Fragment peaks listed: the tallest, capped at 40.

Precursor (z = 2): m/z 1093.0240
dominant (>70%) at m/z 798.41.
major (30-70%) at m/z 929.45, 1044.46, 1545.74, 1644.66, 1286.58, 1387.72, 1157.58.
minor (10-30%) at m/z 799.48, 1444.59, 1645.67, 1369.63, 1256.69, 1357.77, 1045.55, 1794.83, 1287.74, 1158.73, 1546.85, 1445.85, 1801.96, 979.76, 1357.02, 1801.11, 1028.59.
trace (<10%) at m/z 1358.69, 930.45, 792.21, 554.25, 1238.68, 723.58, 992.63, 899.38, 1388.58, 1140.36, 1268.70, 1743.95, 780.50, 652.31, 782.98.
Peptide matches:
1. VEGVGVVTSAELDMPFYEDK: secure, 99%
Modified residues: none; Chemical formula: C97H149N21O34S; Calculated mass: 2184.0297 Da; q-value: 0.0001; Organism: Bos taurus; Measured neutral mass: 2184.033 Da; Residues the ladder does not order: V1-G5, P15-F16, E18-K20
Interpreted peaks:
554.25  y4
723.58  b8-H2O
780.50  y6-H2O
798.41  y6
799.48  y6 iso1
899.38  b10
929.45  y7
930.45  y7 iso1
1028.59  b11
1044.46  y8
1045.55  y8 iso1
1157.58  y9
1158.73  y9 iso1
1238.68  b13-H2O
1256.69  b13
1268.70  y10-H2O
1286.58  y10
1287.74  y10 iso1
1357.77  y11
1358.69  y11 iso1
1369.63  b14-H2O
1387.72  b14
1388.58  b14 iso1
1444.59  y12
1545.74  y13
1546.85  y13 iso1
1644.66  y14
1645.67  y14 iso1
1743.95  y15
1794.83  b17

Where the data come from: The sample analysed here came from Bos taurus. Sample details: material: brain cortex; health: healthy; treatment: adult (7-12 years). Enzymatic digestion was performed using trypsin. MS/MS on LTQ Orbitrap, fragmentation by CID. Expect fragment mass errors of up to 0.5 m/z.